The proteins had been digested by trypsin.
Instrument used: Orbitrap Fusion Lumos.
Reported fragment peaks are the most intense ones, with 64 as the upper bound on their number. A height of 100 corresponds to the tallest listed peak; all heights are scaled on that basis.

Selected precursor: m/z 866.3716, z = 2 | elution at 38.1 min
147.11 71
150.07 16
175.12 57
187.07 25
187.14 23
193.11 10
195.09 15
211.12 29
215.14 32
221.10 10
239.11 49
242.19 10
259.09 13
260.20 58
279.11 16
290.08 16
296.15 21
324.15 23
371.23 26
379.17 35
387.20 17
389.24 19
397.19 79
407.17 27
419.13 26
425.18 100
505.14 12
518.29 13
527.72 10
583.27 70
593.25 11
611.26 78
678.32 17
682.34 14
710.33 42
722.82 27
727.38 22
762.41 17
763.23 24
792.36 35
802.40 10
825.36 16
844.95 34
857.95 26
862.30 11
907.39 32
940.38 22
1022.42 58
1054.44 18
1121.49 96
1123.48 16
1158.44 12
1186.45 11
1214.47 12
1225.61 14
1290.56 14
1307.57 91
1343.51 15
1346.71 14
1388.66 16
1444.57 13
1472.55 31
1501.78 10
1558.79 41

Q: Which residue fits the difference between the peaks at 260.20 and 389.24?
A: Observed 129.04, residue mass 129.04, matched to glutamate (E).

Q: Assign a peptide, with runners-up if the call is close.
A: GETHWVDDNC(+57.02)EEIK
Reliability: secure
Lower-ranked matches: none close

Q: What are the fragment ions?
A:
- 147.11: y1
- 187.07: b2
- 211.12: TH-CO internal
- 221.10: TH-H2O internal
- 239.11: TH internal
- 242.19: y2-H2O
- 259.09: EE internal
- 260.20: y2
- 290.08: C(+57.02)E internal
- 296.15: HW-CO internal
- 324.15: HW internal
- 371.23: y3-H2O
- 389.24: y3
- 397.19: a4
- 407.17: b4-H2O
- 419.13: C(+57.02)EE internal
- 425.18: b4
- 505.14: DDNC(+57.02) internal
- 518.29: y4
- 527.72: b9(2+)
- 583.27: a5
- 593.25: b5-H2O
- 611.26: b5
- 678.32: y5
- 710.33: b6
- 722.82: y11(2+)
- 792.36: y6
- 825.36: b7
- 907.39: y7
- 940.38: b8
- 1022.42: y8
- 1054.44: b9
- 1121.49: y9
- 1214.47: b10
- 1307.57: y10
- 1343.51: b11
- 1472.55: b12

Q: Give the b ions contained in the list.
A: b2, b4, b5, b6, b7, b8, b9, b10, b11 and b12.

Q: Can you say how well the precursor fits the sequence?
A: Using the theoretical m/z of 866.3676, one obtains an error of +4.6 ppm.

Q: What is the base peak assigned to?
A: What appears at m/z 425.18 is b4, namely the first 4 residues (GETH), charge 1+.

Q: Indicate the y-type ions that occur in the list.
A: y1, y2, y3, y4, y5, y6, y7, y8, y9, y10 and y11.